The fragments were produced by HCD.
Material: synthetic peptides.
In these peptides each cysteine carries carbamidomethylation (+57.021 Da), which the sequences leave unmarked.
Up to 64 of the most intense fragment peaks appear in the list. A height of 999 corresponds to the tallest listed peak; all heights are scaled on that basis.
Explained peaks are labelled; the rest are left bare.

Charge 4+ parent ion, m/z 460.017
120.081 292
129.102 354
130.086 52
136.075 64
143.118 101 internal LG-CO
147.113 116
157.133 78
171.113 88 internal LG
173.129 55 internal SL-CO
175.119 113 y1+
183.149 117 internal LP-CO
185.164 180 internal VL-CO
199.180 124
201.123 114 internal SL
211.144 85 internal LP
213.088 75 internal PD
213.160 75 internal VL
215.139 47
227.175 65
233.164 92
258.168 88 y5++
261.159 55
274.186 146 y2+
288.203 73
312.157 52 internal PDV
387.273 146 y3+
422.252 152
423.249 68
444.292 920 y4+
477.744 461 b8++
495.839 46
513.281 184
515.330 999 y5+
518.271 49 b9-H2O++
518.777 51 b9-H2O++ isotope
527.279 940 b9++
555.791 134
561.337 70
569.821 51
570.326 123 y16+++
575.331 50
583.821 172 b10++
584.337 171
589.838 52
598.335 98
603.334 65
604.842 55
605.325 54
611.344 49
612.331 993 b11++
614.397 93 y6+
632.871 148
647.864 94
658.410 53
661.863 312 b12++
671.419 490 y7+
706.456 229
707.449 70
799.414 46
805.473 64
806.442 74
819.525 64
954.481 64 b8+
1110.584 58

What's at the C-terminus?
It is arginine (R).

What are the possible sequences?
KPRCSLPDVLGVAGLVR (99%)

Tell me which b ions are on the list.
b8, b9, b10, b11 and b12.

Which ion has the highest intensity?
The ion y5+ gives the peak at m/z 515.330; it corresponds to the last 5 residues (AGLVR), charge 1+.